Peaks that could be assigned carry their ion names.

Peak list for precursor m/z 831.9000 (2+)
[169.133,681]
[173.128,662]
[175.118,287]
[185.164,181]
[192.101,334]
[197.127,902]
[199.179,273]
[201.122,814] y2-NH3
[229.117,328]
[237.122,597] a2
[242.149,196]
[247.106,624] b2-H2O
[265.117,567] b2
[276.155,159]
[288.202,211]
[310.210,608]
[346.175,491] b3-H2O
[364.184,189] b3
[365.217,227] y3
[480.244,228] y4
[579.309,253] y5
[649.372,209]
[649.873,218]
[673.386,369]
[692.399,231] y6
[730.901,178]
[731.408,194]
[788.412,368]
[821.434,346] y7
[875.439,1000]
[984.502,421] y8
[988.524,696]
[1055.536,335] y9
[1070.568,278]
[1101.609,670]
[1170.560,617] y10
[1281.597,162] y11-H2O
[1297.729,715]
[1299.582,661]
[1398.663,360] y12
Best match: YTVEDAYEIVDFAK
P(correct): 99%
Modified residues: none
Elemental formula: C77H111N15O26
Calculated monoisotopic mass: 1661.7825 Da
Cleavages seen: 10 of 13

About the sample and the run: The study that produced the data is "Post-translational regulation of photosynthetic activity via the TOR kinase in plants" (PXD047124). The sample derives from Nicotiana benthamiana. The sample: material: leaf; treatment: biotin labelling; time: 30 min; extract: streptavidin enrichment of biotinylated proteins. The peptides come from proteins digested with trypsin. MS2 spectra: HCD, acquired on Q Exactive.